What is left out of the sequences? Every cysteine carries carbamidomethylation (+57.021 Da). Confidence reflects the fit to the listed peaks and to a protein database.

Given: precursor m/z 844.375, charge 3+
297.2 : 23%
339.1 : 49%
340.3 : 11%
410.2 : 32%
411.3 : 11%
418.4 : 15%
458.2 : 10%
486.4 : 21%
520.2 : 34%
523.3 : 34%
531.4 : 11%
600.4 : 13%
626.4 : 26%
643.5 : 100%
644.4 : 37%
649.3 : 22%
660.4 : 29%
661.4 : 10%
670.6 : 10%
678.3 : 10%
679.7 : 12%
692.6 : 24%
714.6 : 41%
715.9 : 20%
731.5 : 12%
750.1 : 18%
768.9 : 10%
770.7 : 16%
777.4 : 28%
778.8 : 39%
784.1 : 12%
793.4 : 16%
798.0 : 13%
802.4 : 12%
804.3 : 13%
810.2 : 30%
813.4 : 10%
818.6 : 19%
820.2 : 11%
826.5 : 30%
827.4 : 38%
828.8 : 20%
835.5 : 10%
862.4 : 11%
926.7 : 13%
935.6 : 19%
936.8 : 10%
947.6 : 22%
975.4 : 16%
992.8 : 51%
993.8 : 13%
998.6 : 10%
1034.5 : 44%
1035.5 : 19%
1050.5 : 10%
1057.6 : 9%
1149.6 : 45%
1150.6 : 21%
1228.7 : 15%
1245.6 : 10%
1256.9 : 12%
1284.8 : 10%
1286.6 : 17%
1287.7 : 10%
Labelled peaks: no assignments
Call: unknown

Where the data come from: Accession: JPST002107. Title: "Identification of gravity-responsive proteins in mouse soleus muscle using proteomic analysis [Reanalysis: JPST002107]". Sample organism: Mus musculus. Recorded for this sample: strain: C57BL/6J; material: soleus muscle; treatment: spaceflight. Cleaved with trypsin. Spectra from LTQ Orbitrap Elite. MS2 resolution: low (0.5 m/z tolerance).